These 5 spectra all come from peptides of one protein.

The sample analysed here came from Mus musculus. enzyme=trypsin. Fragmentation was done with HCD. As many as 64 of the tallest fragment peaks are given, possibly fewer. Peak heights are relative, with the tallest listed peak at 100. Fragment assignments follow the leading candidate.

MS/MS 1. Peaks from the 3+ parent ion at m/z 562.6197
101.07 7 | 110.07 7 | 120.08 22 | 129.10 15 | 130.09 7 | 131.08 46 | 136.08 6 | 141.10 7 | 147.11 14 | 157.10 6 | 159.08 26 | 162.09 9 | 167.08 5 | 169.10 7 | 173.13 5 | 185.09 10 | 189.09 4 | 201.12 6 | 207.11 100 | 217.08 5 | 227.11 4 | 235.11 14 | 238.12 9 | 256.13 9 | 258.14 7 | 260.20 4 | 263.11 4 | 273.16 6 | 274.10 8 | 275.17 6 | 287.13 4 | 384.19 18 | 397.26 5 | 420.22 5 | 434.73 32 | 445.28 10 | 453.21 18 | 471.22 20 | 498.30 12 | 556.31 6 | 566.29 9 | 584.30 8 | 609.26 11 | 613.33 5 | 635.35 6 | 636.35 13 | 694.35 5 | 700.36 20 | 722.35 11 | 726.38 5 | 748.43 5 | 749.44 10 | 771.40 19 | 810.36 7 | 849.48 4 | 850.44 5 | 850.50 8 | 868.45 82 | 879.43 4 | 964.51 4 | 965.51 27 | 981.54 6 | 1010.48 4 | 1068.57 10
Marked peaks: 101.07: immonium Q, 110.07: immonium H, 120.08: immonium F, 129.10: y1-H2O, 130.09: y1-NH3, 131.08: internal SA-CO, 141.10: internal PA-CO, 147.11: y1, 157.10: internal PS-CO, 159.08: internal SA, 167.08: internal PS-H2O, 169.10: internal PA, 173.13: internal SL-CO, 185.09: internal PS, 189.09: internal DT-CO, 201.12: internal SL, 207.11: a2, 217.08: internal DT, 235.11: b2, 238.12: internal PSA-H2O, 256.13: internal PSA, 260.20: y2, 274.10: internal ASD, 287.13: internal SAQ, 384.19: internal PSAQ, 397.26: y3, 434.73: y8²⁺, 471.22: internal PSAQS, 498.30: y4, 584.30: internal PSAQSL, 609.26: internal PASDTH, 613.33: y5, 700.36: y6, 726.38: y14²⁺, 771.40: y7, 850.44: y8-H2O, 868.45: y8, 964.51: y9-NH3, 981.54: y9, 1068.57: y10
Candidate: SFPSAQSLPASDTHLK
Estimated confidence: very strong

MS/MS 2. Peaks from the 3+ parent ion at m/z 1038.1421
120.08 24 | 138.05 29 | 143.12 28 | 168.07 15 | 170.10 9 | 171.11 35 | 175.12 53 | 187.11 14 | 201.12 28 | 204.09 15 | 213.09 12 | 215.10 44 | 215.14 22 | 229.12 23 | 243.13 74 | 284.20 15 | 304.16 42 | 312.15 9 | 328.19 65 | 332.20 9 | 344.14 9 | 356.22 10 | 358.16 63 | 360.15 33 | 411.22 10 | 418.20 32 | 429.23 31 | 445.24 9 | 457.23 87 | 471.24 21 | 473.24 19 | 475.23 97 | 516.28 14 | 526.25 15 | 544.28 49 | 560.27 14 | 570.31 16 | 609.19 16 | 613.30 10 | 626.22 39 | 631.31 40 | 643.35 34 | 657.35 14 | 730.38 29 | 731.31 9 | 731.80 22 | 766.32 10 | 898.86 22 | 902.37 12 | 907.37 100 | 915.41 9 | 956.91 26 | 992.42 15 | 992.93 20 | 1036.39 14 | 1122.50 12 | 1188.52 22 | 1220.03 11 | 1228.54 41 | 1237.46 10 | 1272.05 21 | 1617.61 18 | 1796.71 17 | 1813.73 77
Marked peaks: 120.08: immonium F, 143.12: internal AV-CO, 171.11: internal AV, 175.12: y1, 187.11: a2, 201.12: internal IS, 213.09: internal PD, 215.10: b2, 215.14: internal LE-CO, 229.12: internal DL, 243.13: internal LE, 284.20: internal LAV, 304.16: y2, 328.19: b3, 332.20: internal FLA, 356.22: internal LEI, 358.16: internal DLE, 360.15: internal PDF, 418.20: y3, 429.23: a4, 457.23: b4, 471.24: internal DLEI, 473.24: internal PDFL, 475.23: y4, 544.28: internal PDFLA, 570.31: b5, 609.19: y5-NH3, 626.22: y5, 643.35: internal PDFLAV, 657.35: b6, 898.86: y16-NH3²⁺, 907.37: y16²⁺, 956.91: y17²⁺, 992.42: y18²⁺, 992.93: y18²⁺ M+1, 1036.39: y8, 1122.50: y20²⁺, 1220.03: y22-NH3²⁺, 1228.54: y22²⁺, 1237.46: y10, 1272.05: y23²⁺, 1617.61: y14, 1796.71: y16-NH3, 1813.73: y16
Candidate: VDLEISPDFLAVPVGGHENSHC[Carbamidomethyl]IC[Trioxidation]GNER
Estimated confidence: strong

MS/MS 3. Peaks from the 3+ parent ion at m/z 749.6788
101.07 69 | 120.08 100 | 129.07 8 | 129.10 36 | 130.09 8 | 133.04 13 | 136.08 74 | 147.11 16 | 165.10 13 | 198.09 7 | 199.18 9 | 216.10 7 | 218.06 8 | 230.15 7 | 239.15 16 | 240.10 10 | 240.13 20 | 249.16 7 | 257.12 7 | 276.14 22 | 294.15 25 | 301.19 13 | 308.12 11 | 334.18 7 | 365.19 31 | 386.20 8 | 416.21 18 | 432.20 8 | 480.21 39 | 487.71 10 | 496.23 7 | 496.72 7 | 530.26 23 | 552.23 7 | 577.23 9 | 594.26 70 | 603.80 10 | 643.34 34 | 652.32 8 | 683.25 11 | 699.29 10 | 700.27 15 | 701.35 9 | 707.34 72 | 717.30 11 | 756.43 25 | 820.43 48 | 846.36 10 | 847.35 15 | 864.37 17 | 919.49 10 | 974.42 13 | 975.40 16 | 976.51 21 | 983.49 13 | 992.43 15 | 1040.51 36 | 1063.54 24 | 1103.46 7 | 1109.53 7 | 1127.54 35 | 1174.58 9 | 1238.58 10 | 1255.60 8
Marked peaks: 101.07: a1, 120.08: b2-H2O²⁺, 129.10: y1-H2O, 130.09: y1-NH3, 133.04: immonium C(cam), 136.08: immonium Y, 147.11: y1, 198.09: internal QS-H2O, 216.10: internal QS, 218.06: internal GC[Carbamidomethyl], 230.15: y2-CH4SO, 239.15: b2-H2O, 240.13: b2-NH3, 257.12: internal QQ, 276.14: internal FQ, 294.15: y2, 301.19: y3-CH4SO, 308.12: internal SGY, 334.18: internal GYL, 365.19: y3, 386.20: b3, 416.21: y4-CH4SO, 480.21: y4, 487.71: b8-H2O²⁺, 496.72: b8²⁺, 530.26: y5-CH4SO, 552.23: b9-NH3²⁺, 577.23: y5-NH3, 594.26: y5, 643.34: y6-CH4SO, 699.29: b6-H2O, 700.27: b6-NH3, 707.34: y6, 717.30: b6, 756.43: y7-CH4SO, 820.43: y7, 846.36: b7-H2O, 847.35: b7-NH3, 864.37: b7, 919.49: y8-CH4SO, 974.42: b8-H2O, 975.40: b8-NH3, 976.51: y9-CH4SO, 983.49: y8, 992.43: b8, 1040.51: y9, 1063.54: y10-CH4SO, 1103.46: b9-NH3, 1109.53: y10-H2O, 1127.54: y10, 1238.58: y11-NH3, 1255.60: y11
Candidate: QKENGC[Carbamidomethyl]FQQSGYLLNN[Deamidated]AM[Oxidation]K
Estimated confidence: very strong

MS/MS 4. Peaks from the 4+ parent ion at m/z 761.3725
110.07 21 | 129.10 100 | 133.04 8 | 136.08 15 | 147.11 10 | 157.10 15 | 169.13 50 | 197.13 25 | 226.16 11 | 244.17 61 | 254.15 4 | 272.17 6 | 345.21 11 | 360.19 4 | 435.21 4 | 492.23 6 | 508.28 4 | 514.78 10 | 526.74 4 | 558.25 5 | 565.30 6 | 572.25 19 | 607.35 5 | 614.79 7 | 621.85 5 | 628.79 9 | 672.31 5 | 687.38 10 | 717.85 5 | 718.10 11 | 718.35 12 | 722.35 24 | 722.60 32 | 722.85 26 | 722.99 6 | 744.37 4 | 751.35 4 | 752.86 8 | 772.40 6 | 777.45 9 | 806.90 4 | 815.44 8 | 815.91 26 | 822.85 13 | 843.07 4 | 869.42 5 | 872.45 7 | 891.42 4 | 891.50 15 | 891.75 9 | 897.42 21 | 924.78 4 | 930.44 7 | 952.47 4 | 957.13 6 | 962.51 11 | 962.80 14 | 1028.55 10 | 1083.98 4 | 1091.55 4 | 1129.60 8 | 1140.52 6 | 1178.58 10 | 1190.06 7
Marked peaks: 110.07: immonium H, 129.10: a2, 133.04: immonium C(cam), 136.08: immonium Y, 147.11: y1, 157.10: b2, 169.13: internal VP-CO, 197.13: internal VP, 226.16: a3, 244.17: y2, 254.15: b3, 345.21: y3, 360.19: internal PVY, 508.28: y4, 514.78: y9²⁺, 565.30: y10²⁺, 607.35: y5, 621.85: y11²⁺, 672.31: b18³⁺, 722.35: y25⁴⁺, 722.60: y25⁴⁺ M+1, 722.85: y25⁴⁺ M+2, 772.40: y14²⁺, 777.45: y7, 806.90: y15-H2O²⁺, 815.91: y15²⁺, 843.07: y22³⁺, 872.45: y16²⁺, 891.50: y8, 897.42: y23³⁺, 930.44: y24³⁺, 952.47: y17²⁺, 962.80: y25³⁺, 1028.55: y9, 1129.60: y10
Candidate: GVPVYKDHENC[Carbamidomethyl]ISGEDITHNGIVYTPK
Estimated confidence: very strong

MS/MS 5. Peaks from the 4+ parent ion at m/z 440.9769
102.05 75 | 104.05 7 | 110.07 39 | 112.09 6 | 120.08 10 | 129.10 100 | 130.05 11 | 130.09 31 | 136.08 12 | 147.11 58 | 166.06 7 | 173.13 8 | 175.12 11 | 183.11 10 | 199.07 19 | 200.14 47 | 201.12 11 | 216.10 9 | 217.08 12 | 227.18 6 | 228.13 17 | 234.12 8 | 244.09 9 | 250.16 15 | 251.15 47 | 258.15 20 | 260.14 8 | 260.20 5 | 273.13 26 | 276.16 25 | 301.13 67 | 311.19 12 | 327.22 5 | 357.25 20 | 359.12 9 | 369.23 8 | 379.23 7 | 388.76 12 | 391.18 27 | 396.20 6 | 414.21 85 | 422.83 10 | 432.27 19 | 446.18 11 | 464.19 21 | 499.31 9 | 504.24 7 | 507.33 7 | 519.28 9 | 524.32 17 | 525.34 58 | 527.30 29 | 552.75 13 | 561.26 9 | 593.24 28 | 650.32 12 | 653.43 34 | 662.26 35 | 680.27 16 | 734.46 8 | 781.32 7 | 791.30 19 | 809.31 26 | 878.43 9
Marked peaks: 102.05: immonium E, 104.05: immonium M, 110.07: immonium H, 129.10: y1-H2O, 130.09: y1-NH3, 136.08: immonium Y, 147.11: y1, 251.15: b2, 258.15: y2-H2O, 260.14: y4²⁺, 276.16: y2, 359.12: internal NED, 391.18: y3, 396.20: b3-H2O, 414.21: b3, 499.31: a4, 504.24: y8²⁺, 519.28: y4, 527.30: b4, 552.75: y9-NH3²⁺, 561.26: y9²⁺, 650.32: y5, 878.43: y7
Candidate: IHYLLNEDIMKN[Deamidated]EK
Estimated confidence: very strong

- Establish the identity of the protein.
  Pregnancy zone protein (Pzp, Q61838).

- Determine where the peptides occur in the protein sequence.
  IHYLLNEDIMKNEK (477-490), SFPSAQSLPASDTHLK (570-585), GVPVYKDHENCISGEDITHNGIVYTPK (632-658), VDLEISPDFLAVPVGGHENSHCICGNER (838-865), QKENGCFQQSGYLLNNAMK (1087-1105).

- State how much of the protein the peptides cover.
  They cover 7% of the protein, 104 of its 1495 residues.